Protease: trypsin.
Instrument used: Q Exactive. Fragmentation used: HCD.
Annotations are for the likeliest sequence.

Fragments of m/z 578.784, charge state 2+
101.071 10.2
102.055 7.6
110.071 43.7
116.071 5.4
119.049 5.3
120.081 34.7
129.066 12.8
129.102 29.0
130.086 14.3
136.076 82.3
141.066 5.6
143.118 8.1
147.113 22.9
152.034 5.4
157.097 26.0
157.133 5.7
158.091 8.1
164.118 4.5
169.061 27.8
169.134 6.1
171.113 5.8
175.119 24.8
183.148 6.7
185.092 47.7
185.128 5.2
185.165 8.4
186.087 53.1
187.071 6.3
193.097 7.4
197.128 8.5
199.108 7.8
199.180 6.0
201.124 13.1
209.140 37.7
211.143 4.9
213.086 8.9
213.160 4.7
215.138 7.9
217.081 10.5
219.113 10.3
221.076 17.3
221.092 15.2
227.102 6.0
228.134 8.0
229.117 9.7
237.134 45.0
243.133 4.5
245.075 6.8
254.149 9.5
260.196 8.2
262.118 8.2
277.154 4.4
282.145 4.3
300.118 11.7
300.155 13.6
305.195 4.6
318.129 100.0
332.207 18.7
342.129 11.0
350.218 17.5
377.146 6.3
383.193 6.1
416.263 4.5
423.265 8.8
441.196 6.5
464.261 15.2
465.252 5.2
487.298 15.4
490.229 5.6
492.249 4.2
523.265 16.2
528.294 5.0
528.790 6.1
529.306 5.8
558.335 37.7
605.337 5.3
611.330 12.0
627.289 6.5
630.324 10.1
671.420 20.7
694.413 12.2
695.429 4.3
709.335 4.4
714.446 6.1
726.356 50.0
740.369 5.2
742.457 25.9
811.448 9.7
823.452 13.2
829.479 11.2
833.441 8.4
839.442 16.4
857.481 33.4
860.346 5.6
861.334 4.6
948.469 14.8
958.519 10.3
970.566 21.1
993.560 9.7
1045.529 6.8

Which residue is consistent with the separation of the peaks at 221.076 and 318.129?
The match is proline (P): gap 97.053, residue mass 97.053.

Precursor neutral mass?
M = (m/z − 1.00728) × 2 = 1155.553 Da.

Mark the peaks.
y3 318.129 | b6 726.356 | b2 237.134 | imm(H) 110.071 | a2 209.140 | imm(F) 120.081 | b3-18 332.207 | b3 350.218 | y2 221.076 | b7 839.442 | b4 464.261 | b5 611.330 | y3-18 300.118 | a7 811.448 | internal NFD 377.146 | internal INFD 490.229 | b6-17 709.335

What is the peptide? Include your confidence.
1) HVINFDLPSD (0.99)

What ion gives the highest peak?
m/z 318.129 corresponds to y3, i.e. the last 3 residues (PSD), charge 1+.

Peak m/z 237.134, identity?
Peak m/z 237.134 -> b2: the first 2 residues (HV), charge 1+.

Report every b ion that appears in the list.
b2, b3, b4, b5, b6 and b7.

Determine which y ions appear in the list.
y2 and y3.